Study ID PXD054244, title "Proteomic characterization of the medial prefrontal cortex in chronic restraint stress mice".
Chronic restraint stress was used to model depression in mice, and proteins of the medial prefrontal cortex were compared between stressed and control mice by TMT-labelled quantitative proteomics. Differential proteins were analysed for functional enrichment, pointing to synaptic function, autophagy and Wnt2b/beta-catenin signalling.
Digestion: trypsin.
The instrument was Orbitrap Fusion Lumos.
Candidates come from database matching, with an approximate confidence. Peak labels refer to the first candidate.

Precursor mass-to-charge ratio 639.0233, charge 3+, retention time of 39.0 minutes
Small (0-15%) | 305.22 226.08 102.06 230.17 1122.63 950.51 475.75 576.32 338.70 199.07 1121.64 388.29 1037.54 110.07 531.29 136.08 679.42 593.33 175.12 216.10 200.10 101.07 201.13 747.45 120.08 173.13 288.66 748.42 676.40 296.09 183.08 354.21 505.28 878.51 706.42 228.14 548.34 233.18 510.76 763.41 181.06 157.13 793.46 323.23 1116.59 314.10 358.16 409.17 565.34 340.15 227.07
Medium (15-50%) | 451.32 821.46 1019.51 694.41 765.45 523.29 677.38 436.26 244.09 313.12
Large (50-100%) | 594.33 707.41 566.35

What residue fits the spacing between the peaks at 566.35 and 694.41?
Difference 128.06, in line with glutamine (Q) (residue mass 128.06).

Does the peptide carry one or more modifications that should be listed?
Yes. On the peptide: a TMTpro tag on the N-terminus and a TMTpro tag on K12.

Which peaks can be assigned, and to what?
y1 +K[TMTpro] (451.32), y2 +D (566.35), y3 +Q (694.41), y4 +A (765.45), b1 +[TMTpro]-M (436.26), b2 +S (523.29), b3 +A (594.33), b4 +L (707.41), b5 +N (821.46), b6 +E (950.51), b7 +S (1037.54), y2-H2O (548.34), y3-H2O (676.40), y3-NH3 (677.38), y3-H2O 2+ (338.70), y4-NH3 (748.42), b2-H2O (505.28), b3-H2O (576.32), b7-H2O (1019.51), a5 (793.46), int SL-CO (173.13), int AQ (200.10), int SL (201.13), int NE-CO (216.10), int NE-H2O (226.08), int LN (228.14), int NE (244.09), imm(Q) (101.07), imm(E) (102.06), intact tag (305.22)

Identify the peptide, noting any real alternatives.
[TMTpro]-MSALNESLAQDK[TMTpro] - 0.99

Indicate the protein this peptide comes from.
Rootletin (Crocc, Q8CJ40), residues 742 to 753.

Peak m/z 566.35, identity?
The peak at m/z 566.35 is assigned to y2, which represents the last 2 residues (DK), charge 1+.